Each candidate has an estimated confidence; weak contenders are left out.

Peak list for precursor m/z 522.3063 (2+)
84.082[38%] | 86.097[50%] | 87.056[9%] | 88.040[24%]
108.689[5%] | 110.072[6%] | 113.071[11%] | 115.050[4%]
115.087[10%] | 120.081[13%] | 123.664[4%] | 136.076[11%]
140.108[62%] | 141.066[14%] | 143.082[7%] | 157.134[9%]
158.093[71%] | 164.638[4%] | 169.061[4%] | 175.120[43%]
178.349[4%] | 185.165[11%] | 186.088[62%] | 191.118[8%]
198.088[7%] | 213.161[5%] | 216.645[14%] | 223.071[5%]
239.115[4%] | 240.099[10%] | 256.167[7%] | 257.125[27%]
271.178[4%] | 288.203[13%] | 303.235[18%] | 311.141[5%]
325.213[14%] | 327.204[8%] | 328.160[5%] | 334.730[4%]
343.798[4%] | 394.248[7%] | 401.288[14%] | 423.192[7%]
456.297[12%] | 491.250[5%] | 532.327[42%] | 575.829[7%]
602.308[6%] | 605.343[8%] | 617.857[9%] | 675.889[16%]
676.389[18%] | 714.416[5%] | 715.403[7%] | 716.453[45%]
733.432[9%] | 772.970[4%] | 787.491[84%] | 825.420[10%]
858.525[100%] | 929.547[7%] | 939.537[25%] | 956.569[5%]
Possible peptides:
1) NAAAK[Propionyl]MLLR [90%]
Mods: propionylation on K5
Precursor mass error: +2.2 ppm
Peak annotations:
m/z 86.097: imm(L/I)
m/z 87.056: a1
m/z 115.087: int. AA-CO
m/z 143.082: int. AA
m/z 158.093: a2
m/z 169.061: b2-NH3
m/z 175.120: y1
m/z 186.088: b2
m/z 239.115: b3-H2O
m/z 240.099: b3-NH3
m/z 256.167: int. AK[Propionyl]
m/z 257.125: b3
m/z 271.178: y2-NH3
m/z 288.203: y2
m/z 311.141: b4-NH3
m/z 327.204: int. AAK[Propionyl]
m/z 328.160: b4
m/z 394.248: y6²⁺
m/z 401.288: y3
m/z 532.327: y4
m/z 716.453: y5
m/z 787.491: y6
m/z 858.525: y7

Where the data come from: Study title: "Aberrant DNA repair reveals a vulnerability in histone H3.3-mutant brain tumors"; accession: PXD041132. The sample derives from Homo sapiens. The study asks how pediatric glioma histone H3.3 mutations (K27M, G34R, G34V) affect histone modifications alongside aberrant DNA repair. U2OS cells expressing SNAP-tagged wild-type or mutant H3.3 were extracted, and histone bands were profiled for post-translational modifications by label-free LC-MS/MS, with solvent blanks included. enzyme=trypsin. Spectra from Q Exactive HF, fragmentation method HCD.